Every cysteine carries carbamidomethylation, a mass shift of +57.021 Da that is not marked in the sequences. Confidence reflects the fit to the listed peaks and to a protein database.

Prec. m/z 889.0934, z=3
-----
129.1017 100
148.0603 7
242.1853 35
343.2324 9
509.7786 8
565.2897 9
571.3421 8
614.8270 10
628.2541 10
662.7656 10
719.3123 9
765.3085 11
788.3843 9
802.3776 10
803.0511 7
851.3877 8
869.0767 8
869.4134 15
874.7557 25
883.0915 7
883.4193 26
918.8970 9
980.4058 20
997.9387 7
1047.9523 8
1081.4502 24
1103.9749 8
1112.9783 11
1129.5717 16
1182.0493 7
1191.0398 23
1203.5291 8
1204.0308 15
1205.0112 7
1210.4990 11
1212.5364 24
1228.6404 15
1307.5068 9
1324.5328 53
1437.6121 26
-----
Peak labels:
1324.5328  y(11)
242.1853  b(2)
1437.6121  y(12)
883.4193  prec-NH3+++
1212.5364  y(21)++
1081.4502  y(9)
980.4058  y(8)
1129.5717  b(10)
1228.6404  b(11)
1204.0308  y(21)-NH3++
765.3085  y(6)
1210.4990  y(10)
628.2541  y(5)
662.7656  y(11)++
614.8270  b(11)++
1307.5068  y(11)-NH3
565.2897  b(10)++
343.2324  b(3)
719.3123  y(12)++
1047.9523  y(18)++
1103.9749  y(19)-NH3++
1203.5291  y(21)-H2O++
571.3421  b(5)
148.0603  y(1)
883.0915  prec-H2O+++
Leading candidate: IKTVETRDGQ(+0.98)VINETSQHHDDLE (prob. 95%)
Mass error: -1.6 ppm; Matched intensity: 60%; Backbone bonds with an ion: 12 of 22

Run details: The specimen is from Homo sapiens. Fragmentation mode: HCD.